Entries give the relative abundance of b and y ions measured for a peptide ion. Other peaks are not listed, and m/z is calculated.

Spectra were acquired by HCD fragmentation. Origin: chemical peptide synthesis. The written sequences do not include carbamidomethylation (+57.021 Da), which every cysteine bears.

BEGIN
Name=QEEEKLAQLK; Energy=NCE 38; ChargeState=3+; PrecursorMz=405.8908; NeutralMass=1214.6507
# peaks
147.11   86 y(1) / 258.11   5 b(2) / 260.20   83 y(2) / 350.74   6 y(6)(2+) / 387.15   2 b(3) / 388.26   14 y(3) / 459.29   100 y(4) / 535.28   5 b(9)(2+) / 572.38   55 y(5) / 700.47   10 y(6) /
828.41   2 b(7) / 829.51   3 y(7)
END

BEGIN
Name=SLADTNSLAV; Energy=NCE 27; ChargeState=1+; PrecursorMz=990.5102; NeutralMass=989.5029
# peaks
201.12   21 b(2) / 272.16   10 b(3) / 302.21   5 y(3) / 387.19   23 b(4) / 488.24   36 b(5) / 503.28   7 y(5) / 602.28   73 b(6) / 604.33   10 y(6) / 689.31   100 b(7) / 790.39   11 y(8) /
802.39   86 b(8) / 873.43   82 b(9)
END

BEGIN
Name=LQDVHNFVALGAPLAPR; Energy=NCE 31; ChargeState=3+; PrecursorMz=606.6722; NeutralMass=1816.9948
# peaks
175.12   7 y(1) / 242.15   15 b(2) / 272.17   8 y(2) / 277.18   42 y(5)(2+) / 312.70   1 y(6)(2+) / 343.21   13 y(3) / 354.18   5 b(6)(2+) / 357.18   2 b(3) / 427.71   10 b(7)(2+) / 456.29   14 y(4) /
477.25   8 b(8)(2+) / 512.76   8 b(9)(2+) / 553.35   100 y(5) / 593.30   5 b(5) / 624.38   14 y(6) / 681.40   75 y(7) / 707.35   7 b(6) / 794.49   15 y(8) / 854.42   16 b(7) / 865.53   23 y(9) /
953.48   15 b(8) / 964.59   1 y(10) / 1024.52   28 b(9) / 1137.61   1 b(10) / 1194.63   4 b(11) / 1265.66   1 b(12)
END

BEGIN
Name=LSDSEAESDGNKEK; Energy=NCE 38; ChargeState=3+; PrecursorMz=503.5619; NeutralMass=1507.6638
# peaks
147.11   21 y(1) / 201.12   33 b(2) / 276.16   15 y(2) / 288.16   3 y(5)(2+) / 316.15   5 b(3) / 389.19   13 y(7)(2+) / 404.25   18 y(3) / 453.71   2 y(8)(2+) / 489.23   22 y(9)(2+) / 518.29   7 y(4) /
553.75   7 y(10)(2+) / 575.31   58 y(5) / 597.27   32 y(11)(2+) / 654.78   16 y(12)(2+) / 690.34   32 y(6) / 698.30   26 y(13)(2+) / 777.37   100 y(7) / 906.42   64 y(8) / 977.45   70 y(9) / 1106.50   12 y(10) /
1193.53   11 y(11)
END

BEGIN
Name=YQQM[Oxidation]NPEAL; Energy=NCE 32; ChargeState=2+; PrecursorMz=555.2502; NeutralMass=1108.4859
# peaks
132.10   41 y(1) / 203.14   39 y(2) / 292.13   16 b(2) / 420.19   18 b(3) / 429.23   14 y(4) / 567.22   18 b(4) / 681.27   100 b(5) / 778.32   6 b(6) / 907.36   13 b(7) / 978.40   2 b(8)
END

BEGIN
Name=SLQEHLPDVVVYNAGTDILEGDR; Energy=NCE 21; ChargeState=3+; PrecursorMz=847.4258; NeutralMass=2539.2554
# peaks
175.12   4 y(1) / 201.12   2 b(2) / 290.15   2 y(2) / 347.17   20 y(3) / 460.73   1 b(8)(2+) / 476.21   21 y(4) / 510.26   17 b(9)(2+) / 523.76   4 y(10)(2+) / 559.80   52 b(10)(2+) / 580.78   8 y(11)(2+) /
589.29   25 y(5) / 609.33   57 b(11)(2+) / 662.31   22 y(12)(2+) / 690.86   21 b(12)(2+) / 702.38   12 y(6) / 708.37   9 b(6) / 711.85   10 y(13)(2+) / 747.88   25 b(13)(2+) / 761.38   5 y(14)(2+) / 783.40   81 b(14)(2+) /
811.91   8 b(15)(2+) / 817.41   25 y(7) / 862.44   7 b(16)(2+) / 918.45   21 y(8) / 919.95   9 b(17)(2+) / 920.45   12 b(8) / 975.47   100 y(9) / 976.49   43 b(18)(2+) / 1019.52   23 b(9) / 1033.03   7 b(19)(2+) /
1046.51   32 y(10) / 1097.55   8 b(20)(2+) / 1106.55   1 y(20)(2+) / 1118.58   37 b(10) / 1160.55   32 y(11) / 1183.58   2 b(22)(2+) / 1217.65   35 b(11) / 1323.62   25 y(12) / 1380.72   8 b(12) / 1422.69   3 y(13) /
1494.76   2 b(13) / 1565.80   1 b(14)
END

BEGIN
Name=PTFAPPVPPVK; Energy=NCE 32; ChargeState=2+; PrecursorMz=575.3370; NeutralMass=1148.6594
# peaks
147.11   5 y(1) / 199.11   24 b(2) / 246.18   1 y(2) / 318.71   1 y(6)(2+) / 343.23   6 y(3) / 346.18   22 b(3) / 367.23   16 y(7)(2+) / 402.75   1 y(8)(2+) / 417.21   13 b(4) / 440.29   79 y(4) /
514.27   4 b(5) / 539.36   1 y(5) / 636.41   10 y(6) / 710.39   9 b(7) / 733.46   100 y(7) / 804.50   16 y(8) / 807.44   1 b(8) / 951.57   24 y(9) / 1003.56   1 b(10) / 1052.61   13 y(10)
END